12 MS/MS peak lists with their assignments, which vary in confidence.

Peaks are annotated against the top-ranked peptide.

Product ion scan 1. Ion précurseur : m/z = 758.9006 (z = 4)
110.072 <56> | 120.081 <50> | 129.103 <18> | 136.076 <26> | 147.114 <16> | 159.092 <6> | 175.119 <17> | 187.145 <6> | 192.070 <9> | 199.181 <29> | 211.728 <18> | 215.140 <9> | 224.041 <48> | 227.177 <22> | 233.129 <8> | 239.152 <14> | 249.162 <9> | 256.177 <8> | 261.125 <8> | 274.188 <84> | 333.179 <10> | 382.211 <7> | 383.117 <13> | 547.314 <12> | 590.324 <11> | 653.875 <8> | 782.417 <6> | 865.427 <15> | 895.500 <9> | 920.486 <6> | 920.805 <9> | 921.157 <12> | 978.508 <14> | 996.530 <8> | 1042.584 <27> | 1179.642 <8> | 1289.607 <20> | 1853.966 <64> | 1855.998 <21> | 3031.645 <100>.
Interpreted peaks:
ion	m/z
y1	175.119
y2	274.188
y8	996.530
y16	1853.966
y26^3	978.508
b2	256.177
b8	782.417
b9	895.500
b10	1042.584
b11	1179.642
b11^2	590.324
b25^3	920.486
b2-NH3	239.152
b2-NH3^2	120.081
int(LL-CO)	199.181
int(LL)	227.177
int(PY-CO)	233.129
int(PY)	261.125
Imm-H	110.072
Imm-Y	136.076
Imm-W	159.092
Call: VRPGSDGLLFHPYLAGERAPLWNPDVR
Estimated confidence: 90%
Modified residues: none
Calculated mass: 3031.5781 Da
Mass error: -1.6 ppm
Protein's organism: Bacillus subtilis

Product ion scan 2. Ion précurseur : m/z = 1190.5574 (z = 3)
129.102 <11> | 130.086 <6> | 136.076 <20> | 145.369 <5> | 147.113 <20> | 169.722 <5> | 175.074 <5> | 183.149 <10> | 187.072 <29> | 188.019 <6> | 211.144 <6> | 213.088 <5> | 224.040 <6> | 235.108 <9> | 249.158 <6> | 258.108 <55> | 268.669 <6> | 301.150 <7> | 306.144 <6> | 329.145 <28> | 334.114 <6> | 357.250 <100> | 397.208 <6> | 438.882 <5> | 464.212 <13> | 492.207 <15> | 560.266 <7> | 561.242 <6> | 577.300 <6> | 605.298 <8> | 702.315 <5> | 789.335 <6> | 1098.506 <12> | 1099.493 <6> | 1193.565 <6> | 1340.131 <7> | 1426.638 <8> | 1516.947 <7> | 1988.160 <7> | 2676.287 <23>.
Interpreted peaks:
ion	m/z
y1	147.113
y3	357.250
b2	187.072
b3	258.108
b4	329.145
b5	492.207
b6	605.298
y1-H2O	129.102
y1-NH3	130.086
b7-NH3	702.315
a4	301.150
a5	464.212
a6	577.300
int(PL-CO)	183.149
int(PL)	211.144
int(AY)	235.108
int(AAY)	306.144
Imm-Y	136.076
Call: GEAAYLNC[+71.0371]PMTEEEFDRFHEALTSAETVPLK
Estimated confidence: 60%

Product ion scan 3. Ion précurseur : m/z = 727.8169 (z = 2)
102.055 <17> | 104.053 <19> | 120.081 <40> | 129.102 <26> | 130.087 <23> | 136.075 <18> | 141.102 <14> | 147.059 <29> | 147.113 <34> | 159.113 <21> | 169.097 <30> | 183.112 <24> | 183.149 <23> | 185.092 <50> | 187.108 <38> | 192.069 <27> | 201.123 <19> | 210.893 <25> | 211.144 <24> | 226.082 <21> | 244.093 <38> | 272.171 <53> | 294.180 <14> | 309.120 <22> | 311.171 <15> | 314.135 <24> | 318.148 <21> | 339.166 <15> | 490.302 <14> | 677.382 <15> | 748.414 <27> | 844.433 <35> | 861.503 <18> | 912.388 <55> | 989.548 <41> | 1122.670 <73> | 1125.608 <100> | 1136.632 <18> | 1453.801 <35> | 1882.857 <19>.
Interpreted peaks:
ion	m/z
y1	147.113
y2	294.180
y7	912.388
b2	244.093
y1-H2O	129.102
y1-NH3	130.087
b2-H2O	226.082
b3-H2O	339.166
a1	102.055
Imm-M	104.053
Imm-F	120.081
Call: ENLGEPM(ox)ENMFK
Estimated confidence: 60%
Other candidates: ENLGEPMENM(ox)FK (confidence 25%)
The site of the modification is ambiguous.
Protein's organism: Bacillus subtilis

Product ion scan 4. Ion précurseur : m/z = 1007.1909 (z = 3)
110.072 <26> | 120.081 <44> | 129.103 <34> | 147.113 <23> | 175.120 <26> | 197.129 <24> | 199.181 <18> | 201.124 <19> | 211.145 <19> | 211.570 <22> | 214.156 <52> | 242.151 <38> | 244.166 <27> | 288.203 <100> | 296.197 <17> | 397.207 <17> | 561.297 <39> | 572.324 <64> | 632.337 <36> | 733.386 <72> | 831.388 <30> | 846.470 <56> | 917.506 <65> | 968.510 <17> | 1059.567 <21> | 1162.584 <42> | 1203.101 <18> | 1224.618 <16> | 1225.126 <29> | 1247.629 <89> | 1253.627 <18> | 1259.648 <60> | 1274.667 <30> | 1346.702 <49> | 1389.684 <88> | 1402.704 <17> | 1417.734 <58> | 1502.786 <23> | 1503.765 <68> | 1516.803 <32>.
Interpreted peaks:
ion	m/z
y1	147.113
y2	244.166
y10	1162.584
y23^2	1224.618
y25^2	1346.702
b5	572.324
b9	968.510
b13	1402.704
y1-H2O	129.103
Imm-F	120.081
y23^2 isotope	1225.126
Call: KAQMLPLADTFADIGATIADNFQTNKPK
Estimated confidence: 90%
Modified residues: none
Calculated mass: 3018.5485 Da
Mass error: +0.8 ppm
Protein's organism: Bacillus subtilis
Further peaks fit a co-eluting peptide: GHHLFAQANSLAVAVIDDELALTASADIR [z=3] - y1 175.120, y2 288.203, y5 561.297, y6 632.337, y7 733.386, y8 846.470, y9 917.506, b12 1247.629, y12 1274.667, y13 1389.684, b14 1417.734, b15 1516.803

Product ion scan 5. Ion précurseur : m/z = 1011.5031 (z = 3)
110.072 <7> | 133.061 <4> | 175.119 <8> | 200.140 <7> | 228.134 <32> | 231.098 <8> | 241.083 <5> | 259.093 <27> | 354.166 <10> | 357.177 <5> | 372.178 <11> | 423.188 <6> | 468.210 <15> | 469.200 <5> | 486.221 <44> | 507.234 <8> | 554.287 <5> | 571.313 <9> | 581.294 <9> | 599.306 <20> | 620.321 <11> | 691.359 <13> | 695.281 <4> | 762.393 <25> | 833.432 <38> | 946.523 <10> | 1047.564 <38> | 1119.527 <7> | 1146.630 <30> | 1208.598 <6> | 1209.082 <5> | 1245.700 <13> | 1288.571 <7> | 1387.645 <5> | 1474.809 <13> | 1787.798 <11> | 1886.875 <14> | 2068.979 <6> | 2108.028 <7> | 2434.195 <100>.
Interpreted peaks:
ion	m/z
y1	175.119
y4	507.234
y5	620.321
y6	691.359
y7	762.393
y8	833.432
y9	946.523
y10	1047.564
y11	1146.630
y12	1245.700
y15	1474.809
y23	2434.195
b2	259.093
b3	372.178
b4	486.221
b5	599.306
b16	1787.798
b17	1886.875
y23-H2O^2	1208.598
y23-NH3^2	1209.082
b2-H2O	241.083
b3-H2O	354.166
b4-H2O	468.210
b4-NH3	469.200
b5-H2O	581.294
b19-H2O	2068.979
a2	231.098
a5	571.313
int(LN-CO)	200.140
int(LN)	228.134
int(ELN)	357.177
int(PVMHDD)	695.281
Imm-H	110.072
Call: EELNIPVMHDDQHGTAVVTLAAAISAC[+71.0371]R
Estimated confidence: 90%
Protein's organism: Bacillus subtilis

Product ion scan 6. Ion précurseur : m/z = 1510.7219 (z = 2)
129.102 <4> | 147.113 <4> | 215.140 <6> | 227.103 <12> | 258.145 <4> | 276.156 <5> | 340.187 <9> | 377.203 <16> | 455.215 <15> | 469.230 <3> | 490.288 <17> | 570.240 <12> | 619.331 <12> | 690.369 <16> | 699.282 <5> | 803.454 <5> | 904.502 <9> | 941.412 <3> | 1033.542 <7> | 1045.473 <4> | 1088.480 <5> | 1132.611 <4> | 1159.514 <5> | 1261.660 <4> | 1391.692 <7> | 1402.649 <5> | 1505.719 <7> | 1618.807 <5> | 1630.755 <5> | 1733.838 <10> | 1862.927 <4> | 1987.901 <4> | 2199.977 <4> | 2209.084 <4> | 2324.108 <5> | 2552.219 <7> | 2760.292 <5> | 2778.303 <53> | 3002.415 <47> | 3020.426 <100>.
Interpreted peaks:
ion	m/z
y1	147.113
y2	276.156
y3	377.203
y4	490.288
y5	619.331
y6	690.369
y7	803.454
y8	904.502
y9	1033.542
y10	1132.611
y11	1261.660
y13	1505.719
y14	1618.807
y15	1733.838
y19	2209.084
y20	2324.108
y22	2552.219
y24	2778.303
b3	340.187
b4	469.230
b8	941.412
b9	1088.480
b10	1159.514
b12	1402.649
b14	1630.755
b17	1987.901
y1-H2O	129.102
y2-H2O	258.145
y24-H2O	2760.292
b19-H2O	2199.977
a2	215.140
parent	3020.426
int(PE)	227.103
int(PELD)	455.215
int(PELDD)	570.240
int(PELDDE)	699.282
Call: ELPELDDEFAKDIDEEVETLAELTEK
Estimated confidence: 99%
Modified residues: none
Calculated mass: 3019.4285 Da
Mass error: +0.2 ppm
Protein's organism: Bacillus subtilis

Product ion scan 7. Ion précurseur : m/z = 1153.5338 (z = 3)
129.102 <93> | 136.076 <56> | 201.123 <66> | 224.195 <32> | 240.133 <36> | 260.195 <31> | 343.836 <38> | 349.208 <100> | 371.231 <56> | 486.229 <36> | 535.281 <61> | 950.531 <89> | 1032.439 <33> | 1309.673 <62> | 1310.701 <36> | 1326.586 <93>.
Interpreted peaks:
ion	m/z
y3	349.208
y4	535.281
y10	1326.586
b4	371.231
b9	950.531
b12	1309.673
y1-H2O	129.102
b3-H2O	240.133
int(SI)	201.123
Imm-Y	136.076
Call: GSILLISHEPDFYMDIATETWNC[+71.0371]ESWTTK
Estimated confidence: 60%

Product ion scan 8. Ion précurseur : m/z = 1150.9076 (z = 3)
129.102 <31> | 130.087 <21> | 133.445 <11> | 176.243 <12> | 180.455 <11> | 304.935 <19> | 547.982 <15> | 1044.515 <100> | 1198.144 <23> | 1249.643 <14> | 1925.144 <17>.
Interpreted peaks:
ion	m/z
y9	1044.515
b10	1249.643
y1-H2O	129.102
y1-NH3	130.087
Call: KQFETFQILNEKGEVVNEAAMPDLTDDQLK
Estimated confidence: 60%

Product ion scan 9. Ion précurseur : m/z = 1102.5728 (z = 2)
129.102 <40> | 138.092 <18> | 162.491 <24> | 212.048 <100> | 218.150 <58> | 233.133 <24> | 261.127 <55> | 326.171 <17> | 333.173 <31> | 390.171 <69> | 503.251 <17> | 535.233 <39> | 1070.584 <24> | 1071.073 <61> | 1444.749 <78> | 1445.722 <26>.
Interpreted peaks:
ion	m/z
y2	218.150
y3	333.173
y5	535.233
y13	1444.749
b2	261.127
b3	390.171
b4	503.251
y1-H2O	129.102
b3-CH4SO	326.171
a2	233.133
Call: M(ox)IEIEKPKIETVEISDDAK
Estimated confidence: 90%
Modified residues: oxidation on M1
Calculated mass: 2203.1294 Da
Mass error: +0.8 ppm
Protein's organism: Bacillus subtilis

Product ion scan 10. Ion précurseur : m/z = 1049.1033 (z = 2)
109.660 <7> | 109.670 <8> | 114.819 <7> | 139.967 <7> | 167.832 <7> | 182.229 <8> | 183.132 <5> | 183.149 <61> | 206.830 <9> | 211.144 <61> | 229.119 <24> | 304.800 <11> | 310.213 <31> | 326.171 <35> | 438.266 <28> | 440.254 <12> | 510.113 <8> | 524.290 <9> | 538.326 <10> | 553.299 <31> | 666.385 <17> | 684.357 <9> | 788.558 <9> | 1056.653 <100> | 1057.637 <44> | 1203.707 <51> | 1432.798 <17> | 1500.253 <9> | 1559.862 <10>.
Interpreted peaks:
ion	m/z
y10	1056.653
y11	1203.707
y14	1559.862
b2	229.119
b3	326.171
b5	538.326
b6	666.385
int(PIV)	310.213
int(PVTAA)	440.254
int(PIVQD)	553.299
Call: DLPIVQDLFPFPVTAAILK
Estimated confidence: 90%
Modified residues: none
Calculated mass: 2096.1922 Da
Mass error: -0.1 ppm
Protein's organism: Bacillus subtilis

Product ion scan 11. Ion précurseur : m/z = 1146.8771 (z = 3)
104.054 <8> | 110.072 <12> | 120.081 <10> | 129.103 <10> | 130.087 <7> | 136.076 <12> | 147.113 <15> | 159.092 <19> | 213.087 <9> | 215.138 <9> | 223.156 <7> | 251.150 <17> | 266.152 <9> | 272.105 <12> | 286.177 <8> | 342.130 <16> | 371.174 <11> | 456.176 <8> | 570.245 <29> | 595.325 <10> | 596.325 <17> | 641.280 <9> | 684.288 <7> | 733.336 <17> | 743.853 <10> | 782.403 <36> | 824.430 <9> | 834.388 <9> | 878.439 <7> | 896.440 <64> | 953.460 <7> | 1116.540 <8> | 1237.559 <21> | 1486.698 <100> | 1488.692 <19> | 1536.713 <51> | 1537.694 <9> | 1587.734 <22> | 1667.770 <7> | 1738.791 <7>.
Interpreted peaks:
ion	m/z
y1	147.113
y4	595.325
y6	824.430
y7	953.460
y8	1116.540
y11	1486.698
y11^2	743.853
y12	1587.734
b2	251.150
b5	596.325
b6	782.403
b7	896.440
b10	1237.559
b12^2	733.336
b13	1536.713
b14	1667.770
b14^2	834.388
b15	1738.791
y1-H2O	129.103
y1-NH3	130.087
b7-H2O	878.439
a2	223.156
int(PD)	213.087
int(IT)	215.138
int(PC[+71.0371])	272.105
int(ALT)	286.177
int(PDE)	342.130
int(PC[+71.0371]V)	371.174
int(NPDE)	456.176
int(PDELDA)	641.280
Imm-M	104.054
Imm-H	110.072
Imm-Y	136.076
Imm-W	159.092
Call: HITMLWNPDELDAMALTPC[+71.0371]VYETQWYVK
Estimated confidence: 90%
Protein's organism: Bacillus subtilis

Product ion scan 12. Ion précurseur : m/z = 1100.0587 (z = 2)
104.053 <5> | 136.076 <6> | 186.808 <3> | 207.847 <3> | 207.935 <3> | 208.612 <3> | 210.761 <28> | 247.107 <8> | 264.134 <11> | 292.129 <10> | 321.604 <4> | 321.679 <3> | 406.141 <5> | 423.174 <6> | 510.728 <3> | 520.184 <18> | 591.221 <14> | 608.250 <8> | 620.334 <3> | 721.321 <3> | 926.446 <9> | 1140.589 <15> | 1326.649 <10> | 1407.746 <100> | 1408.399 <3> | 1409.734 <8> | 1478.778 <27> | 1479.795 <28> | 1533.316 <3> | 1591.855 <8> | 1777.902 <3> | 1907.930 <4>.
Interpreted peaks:
ion	m/z
y8	926.446
y10	1140.589
y13	1407.746
y14	1478.778
y15	1591.855
b2	292.129
b3	423.174
b6	608.250
b7	721.321
b3-NH3	406.141
b5-NH3	520.184
b6-NH3	591.221
a2	264.134
Imm-M	104.053
Imm-Y	136.076
Call: QYMGGAIAPGITISTEALYSR
Estimated confidence: 90%
Modified residues: none
Calculated mass: 2198.1042 Da
Mass error: -0.6 ppm
Protein's organism: Bacillus subtilis

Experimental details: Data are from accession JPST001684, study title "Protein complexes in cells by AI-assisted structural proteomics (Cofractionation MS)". The sample material stems from Bacillus subtilis subsp. subtilis str. 168. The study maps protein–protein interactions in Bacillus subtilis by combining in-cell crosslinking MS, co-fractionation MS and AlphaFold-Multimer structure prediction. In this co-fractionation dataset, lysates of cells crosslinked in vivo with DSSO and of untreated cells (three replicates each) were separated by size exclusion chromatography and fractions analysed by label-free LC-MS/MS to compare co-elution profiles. Digested with trypsin. For these measurements the instrument was Q Exactive.